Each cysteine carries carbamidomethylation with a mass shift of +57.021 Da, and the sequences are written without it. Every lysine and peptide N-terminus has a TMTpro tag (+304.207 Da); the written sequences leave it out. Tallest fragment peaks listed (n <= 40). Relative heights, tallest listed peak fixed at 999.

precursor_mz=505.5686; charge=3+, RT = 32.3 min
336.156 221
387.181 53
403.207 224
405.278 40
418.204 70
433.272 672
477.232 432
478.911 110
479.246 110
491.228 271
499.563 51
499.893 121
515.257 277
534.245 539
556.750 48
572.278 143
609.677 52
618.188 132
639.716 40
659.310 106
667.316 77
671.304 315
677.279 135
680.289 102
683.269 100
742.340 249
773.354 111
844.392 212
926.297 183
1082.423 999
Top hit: QPY[+79.9663]AHMNGGR
Confidence in the match: firm
Modifications: phosphorylation on Y3
Formula: C55[13C]7H97N18[15N]2O20PS
Precursor mass error: +1.2 ppm
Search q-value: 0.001
Protein match: Insulin-like growth factor 1 receptor (IGF1R, P08069)
Species: Homo sapiens
Neutral mass: 1513.684 Da
Order taken from the database: P2-Y3, N7-R10
Explained peaks:
336.156 221 y6++
387.181 53 ?
403.207 224 y4+
405.278 40 a1+
418.204 70 ?
433.272 672 b1+
477.232 432 ?
478.911 110 ?
479.246 110 ?
491.228 271 b5++
499.563 51 prec-H2O+++
499.893 121 prec-NH3+++
515.257 277 ?
534.245 539 y5+
556.750 48 b6++
572.278 143 ?
609.677 52 ?
618.188 132 ?
639.716 40 ?
659.310 106 ?
667.316 77 ?
671.304 315 y6+
677.279 135 ?
680.289 102 ?
683.269 100 ?
742.340 249 y7+
773.354 111 b3+
844.392 212 b4+
926.297 183 ?
1082.423 999 y9+

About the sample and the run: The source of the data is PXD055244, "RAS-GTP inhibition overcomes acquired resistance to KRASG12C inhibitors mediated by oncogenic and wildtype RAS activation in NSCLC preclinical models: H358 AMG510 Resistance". The material is from Homo sapiens. Urea lysis, reduction/alkylation, trypsin digestion, TMTpro labelling; pTyr immunoprecipitation or high-pH reversed-phase fractionation with IMAC phosphopeptide enrichment; nanoLC-MS/MS on a Q Exactive HF-X, top-20 DDA. Conditions of this sample: strain: NCI-H358; material: cells; mixed: parental and AMG510-resistant cells, untreated or AMG510-treated, 3 replicates each. Proteolysis was carried out with trypsin.